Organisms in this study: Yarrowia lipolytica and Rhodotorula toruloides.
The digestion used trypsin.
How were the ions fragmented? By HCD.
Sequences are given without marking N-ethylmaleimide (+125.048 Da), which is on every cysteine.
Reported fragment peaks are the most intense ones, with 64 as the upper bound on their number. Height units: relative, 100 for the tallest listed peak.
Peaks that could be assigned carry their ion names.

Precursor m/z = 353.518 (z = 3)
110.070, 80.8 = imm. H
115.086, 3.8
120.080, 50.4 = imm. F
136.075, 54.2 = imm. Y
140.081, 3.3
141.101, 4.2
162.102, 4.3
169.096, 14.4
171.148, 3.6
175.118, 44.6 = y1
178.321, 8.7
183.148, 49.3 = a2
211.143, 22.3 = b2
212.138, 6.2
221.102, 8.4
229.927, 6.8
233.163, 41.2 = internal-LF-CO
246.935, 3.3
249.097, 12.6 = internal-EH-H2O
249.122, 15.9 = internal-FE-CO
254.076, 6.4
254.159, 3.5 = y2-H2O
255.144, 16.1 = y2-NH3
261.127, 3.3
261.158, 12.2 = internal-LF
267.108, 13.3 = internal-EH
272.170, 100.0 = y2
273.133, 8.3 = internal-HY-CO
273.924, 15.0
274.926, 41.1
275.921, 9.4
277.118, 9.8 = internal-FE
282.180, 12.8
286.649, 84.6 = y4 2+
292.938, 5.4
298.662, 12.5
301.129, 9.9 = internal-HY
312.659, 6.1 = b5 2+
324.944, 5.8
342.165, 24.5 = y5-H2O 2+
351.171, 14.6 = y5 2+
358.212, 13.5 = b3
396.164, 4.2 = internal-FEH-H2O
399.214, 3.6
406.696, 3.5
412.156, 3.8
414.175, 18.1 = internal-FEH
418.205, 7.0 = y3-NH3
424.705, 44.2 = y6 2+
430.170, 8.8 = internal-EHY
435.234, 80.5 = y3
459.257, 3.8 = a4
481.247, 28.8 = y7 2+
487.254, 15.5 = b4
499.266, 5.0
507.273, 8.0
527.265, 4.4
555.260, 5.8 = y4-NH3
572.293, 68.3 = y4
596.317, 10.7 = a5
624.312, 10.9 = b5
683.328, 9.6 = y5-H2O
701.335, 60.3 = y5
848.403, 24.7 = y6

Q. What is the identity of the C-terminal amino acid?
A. Arginine, written R.

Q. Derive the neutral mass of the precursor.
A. Multiplying (m/z − 1.00728) by 3 gives a neutral mass of 1057.532 Da.

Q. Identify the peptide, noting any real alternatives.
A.
1. PLFEHYPR (confidence 99%)

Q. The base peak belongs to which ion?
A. The signal at m/z 272.170 is annotated y2: the last 2 residues (PR), charge 1+.

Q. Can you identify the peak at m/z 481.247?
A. It is y7 2+ at m/z 481.247: the last 7 residues (LFEHYPR), charge 2+.